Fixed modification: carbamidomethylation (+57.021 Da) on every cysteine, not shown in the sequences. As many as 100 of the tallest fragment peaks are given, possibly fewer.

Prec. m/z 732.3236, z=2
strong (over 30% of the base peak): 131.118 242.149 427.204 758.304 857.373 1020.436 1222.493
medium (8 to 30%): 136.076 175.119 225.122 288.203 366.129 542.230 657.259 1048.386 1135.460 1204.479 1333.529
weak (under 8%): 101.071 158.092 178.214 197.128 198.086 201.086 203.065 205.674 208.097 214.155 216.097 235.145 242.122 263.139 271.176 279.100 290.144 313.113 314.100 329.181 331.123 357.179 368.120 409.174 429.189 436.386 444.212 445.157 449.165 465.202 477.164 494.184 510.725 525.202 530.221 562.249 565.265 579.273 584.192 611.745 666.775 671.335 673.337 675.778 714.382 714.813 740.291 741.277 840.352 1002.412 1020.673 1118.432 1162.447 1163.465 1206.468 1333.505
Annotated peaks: 101.07 [immonium Q] | 136.08 [immonium Y] | 158.09 [y1-NH3] | 175.12 [y1] | 198.09 [internal QS-H2O] | 203.07 [internal SD] | 214.16 [a2] | 216.10 [internal QS] | 225.12 [b2-NH3] | 235.15 [internal YV-CO] | 242.15 [b2] | 263.14 [internal YV] | 290.14 [y2] | 313.11 [internal QSD-H2O] | 329.18 [b3] | 331.12 [internal QSD] | 366.13 [internal SDY] | 368.12 [internal DDH] | 427.20 [y3] | 429.19 [y7++] | 444.21 [b4] | 494.18 [internal QSDY] | 510.73 [y8++] | 525.20 [y4-NH3] | 542.23 [y4] | 611.75 [y10++] | 657.26 [y5] | 666.78 [y11-H2O++] | 675.78 [y11++] | 740.29 [y6-H2O] | 741.28 [y6-NH3] | 758.30 [y6] | 840.35 [y7-NH3] | 857.37 [y7] | 1020.44 [y8] | 1118.43 [y9-NH3] | 1135.46 [y9] | 1204.48 [y10-H2O] | 1222.49 [y10] | 1333.53 [y11-NH3]
Peptide: LQSDYVTDDHDR, confident, 99%
Modifications: none
Formula: C60H90N18O25
Calculated mass: 1462.6325 Da
Intensity explained: 81%
Backbone bonds with an ion: 11 of 11
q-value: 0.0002
Neutral mass: 1462.633 Da
Order not shown by the fragments: none

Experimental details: Proteins were digested with trypsin. Note that the instrument was Orbitrap Fusion Lumos.